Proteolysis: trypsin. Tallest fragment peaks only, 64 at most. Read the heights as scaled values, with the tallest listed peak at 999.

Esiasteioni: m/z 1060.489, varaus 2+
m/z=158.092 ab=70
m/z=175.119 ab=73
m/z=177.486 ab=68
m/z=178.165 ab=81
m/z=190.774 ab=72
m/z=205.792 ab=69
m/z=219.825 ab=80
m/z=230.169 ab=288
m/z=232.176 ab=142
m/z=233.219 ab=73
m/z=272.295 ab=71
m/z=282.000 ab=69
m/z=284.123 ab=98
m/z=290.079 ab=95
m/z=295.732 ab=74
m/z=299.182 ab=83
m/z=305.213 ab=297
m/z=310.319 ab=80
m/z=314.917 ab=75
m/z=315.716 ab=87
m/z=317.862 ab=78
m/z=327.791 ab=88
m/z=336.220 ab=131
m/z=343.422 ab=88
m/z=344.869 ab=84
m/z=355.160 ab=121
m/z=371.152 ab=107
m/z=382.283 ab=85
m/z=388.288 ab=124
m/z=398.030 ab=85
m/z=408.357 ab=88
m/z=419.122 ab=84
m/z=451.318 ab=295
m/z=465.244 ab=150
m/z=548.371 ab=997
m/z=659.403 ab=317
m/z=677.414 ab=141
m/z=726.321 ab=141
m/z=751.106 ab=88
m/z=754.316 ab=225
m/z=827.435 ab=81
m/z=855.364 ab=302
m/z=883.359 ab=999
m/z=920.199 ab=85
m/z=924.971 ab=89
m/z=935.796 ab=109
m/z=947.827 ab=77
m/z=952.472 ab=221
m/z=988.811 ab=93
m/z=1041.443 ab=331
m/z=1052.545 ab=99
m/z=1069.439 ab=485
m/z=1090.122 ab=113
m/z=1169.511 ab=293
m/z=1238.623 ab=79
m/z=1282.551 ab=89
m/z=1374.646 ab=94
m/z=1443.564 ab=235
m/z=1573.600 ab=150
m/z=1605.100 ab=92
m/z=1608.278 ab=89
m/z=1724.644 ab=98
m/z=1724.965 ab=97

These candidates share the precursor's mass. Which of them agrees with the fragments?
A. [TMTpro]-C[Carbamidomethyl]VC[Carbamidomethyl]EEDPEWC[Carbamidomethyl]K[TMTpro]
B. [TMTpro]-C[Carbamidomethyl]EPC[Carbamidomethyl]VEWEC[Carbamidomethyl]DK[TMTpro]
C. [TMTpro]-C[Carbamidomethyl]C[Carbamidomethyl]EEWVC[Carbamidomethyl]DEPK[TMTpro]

C: [TMTpro]-C[Carbamidomethyl]C[Carbamidomethyl]EEWVC[Carbamidomethyl]DEPK[TMTpro].

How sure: 99%
Fragment annotation: int C[Carbamidomethyl]E 290.079; tag ion 305.213; int C[Carbamidomethyl]EE 419.122; y1 451.318; b1 465.244; y2 548.371; y3-H2O 659.403; y3 677.414; a3 726.321; b3 754.316; a4 855.364; b4 883.359; y5 952.472; a5 1041.443; b5 1069.439; b8 1443.564